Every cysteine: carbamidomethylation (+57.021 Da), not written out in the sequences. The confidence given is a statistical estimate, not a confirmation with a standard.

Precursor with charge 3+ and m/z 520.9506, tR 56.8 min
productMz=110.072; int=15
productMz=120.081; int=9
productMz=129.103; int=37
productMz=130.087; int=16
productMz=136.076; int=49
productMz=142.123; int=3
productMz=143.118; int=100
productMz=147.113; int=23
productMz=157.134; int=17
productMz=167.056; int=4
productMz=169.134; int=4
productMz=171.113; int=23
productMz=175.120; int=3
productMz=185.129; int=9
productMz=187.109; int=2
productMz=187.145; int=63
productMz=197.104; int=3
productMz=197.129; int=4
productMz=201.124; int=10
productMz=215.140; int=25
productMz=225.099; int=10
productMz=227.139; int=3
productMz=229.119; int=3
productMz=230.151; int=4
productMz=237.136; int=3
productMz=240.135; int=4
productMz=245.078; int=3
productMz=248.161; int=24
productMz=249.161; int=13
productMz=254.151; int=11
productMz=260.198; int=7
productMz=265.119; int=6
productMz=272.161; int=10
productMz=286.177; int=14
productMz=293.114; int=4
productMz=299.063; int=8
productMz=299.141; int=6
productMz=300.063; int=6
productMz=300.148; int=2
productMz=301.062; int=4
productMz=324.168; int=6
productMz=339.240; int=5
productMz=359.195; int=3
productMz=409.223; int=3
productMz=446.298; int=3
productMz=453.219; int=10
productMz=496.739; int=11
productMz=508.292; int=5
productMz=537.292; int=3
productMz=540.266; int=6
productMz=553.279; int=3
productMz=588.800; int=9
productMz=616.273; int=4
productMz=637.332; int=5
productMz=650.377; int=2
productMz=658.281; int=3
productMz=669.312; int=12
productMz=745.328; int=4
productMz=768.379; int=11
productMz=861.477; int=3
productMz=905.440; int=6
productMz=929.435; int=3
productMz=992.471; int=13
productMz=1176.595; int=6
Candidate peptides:
* GITIAISHVEYETK: 0.99
Calculated mass: 1559.8195 Da | Error: +6.7 ppm | Share of listed intensity explained: 83% | Bonds covered: 11 of 13 | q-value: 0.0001 | Order taken from the database: G1-I2, Y11-E12
Labelled peaks:
productMz=110.072; int=15; ann=imm(H)
productMz=120.081; int=9; ann=unknown
productMz=129.103; int=37; ann=y1-H2O
productMz=130.087; int=16; ann=y1-NH3
productMz=136.076; int=49; ann=imm(Y)
productMz=142.123; int=3; ann=unknown
productMz=143.118; int=100; ann=a2
productMz=147.113; int=23; ann=y1
productMz=157.134; int=17; ann=IA-CO internal
productMz=167.056; int=4; ann=unknown
productMz=169.134; int=4; ann=unknown
productMz=171.113; int=23; ann=b2
productMz=175.120; int=3; ann=unknown
productMz=185.129; int=9; ann=IA internal
productMz=187.109; int=2; ann=unknown
productMz=187.145; int=63; ann=IT-CO internal
productMz=197.104; int=3; ann=SH-CO internal
productMz=197.129; int=4; ann=IT-H2O internal
productMz=201.124; int=10; ann=IS internal
productMz=215.140; int=25; ann=IT internal
productMz=225.099; int=10; ann=SH internal
productMz=227.139; int=3; ann=unknown
productMz=229.119; int=3; ann=VE internal
productMz=230.151; int=4; ann=y2-H2O
productMz=237.136; int=3; ann=HV internal
productMz=240.135; int=4; ann=unknown
productMz=245.078; int=3; ann=unknown
productMz=248.161; int=24; ann=y2
productMz=249.161; int=13; ann=unknown
productMz=254.151; int=11; ann=b3-H2O
productMz=260.198; int=7; ann=unknown
productMz=265.119; int=6; ann=EY-CO internal
productMz=272.161; int=10; ann=b3
productMz=286.177; int=14; ann=TIA internal
productMz=293.114; int=4; ann=EY internal
productMz=299.063; int=8; ann=unknown
productMz=299.141; int=6; ann=unknown
productMz=300.063; int=6; ann=unknown
productMz=300.148; int=2; ann=unknown
productMz=301.062; int=4; ann=unknown
productMz=324.168; int=6; ann=SHV internal
productMz=339.240; int=5; ann=unknown
productMz=359.195; int=3; ann=y3-H2O
productMz=409.223; int=3; ann=AISH internal
productMz=446.298; int=3; ann=unknown
productMz=453.219; int=10; ann=y7(2+)
productMz=496.739; int=11; ann=y8(2+)
productMz=508.292; int=5; ann=unknown
productMz=537.292; int=3; ann=unknown
productMz=540.266; int=6; ann=y4
productMz=553.279; int=3; ann=y9(2+)
productMz=588.800; int=9; ann=y10(2+)
productMz=616.273; int=4; ann=unknown
productMz=637.332; int=5; ann=unknown
productMz=650.377; int=2; ann=unknown
productMz=658.281; int=3; ann=unknown
productMz=669.312; int=12; ann=y5
productMz=745.328; int=4; ann=unknown
productMz=768.379; int=11; ann=y6
productMz=861.477; int=3; ann=unknown
productMz=905.440; int=6; ann=y7
productMz=929.435; int=3; ann=unknown
productMz=992.471; int=13; ann=y8
productMz=1176.595; int=6; ann=y10

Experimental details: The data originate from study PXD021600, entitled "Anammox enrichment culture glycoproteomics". The study's record names Candidatus Kuenenia stuttgartensis and Candidatus Brocadia sapporoensis. Conditions of this sample: material: enrichment culture biomass. Digestion: trypsin. Measured on Q Exactive (HCD).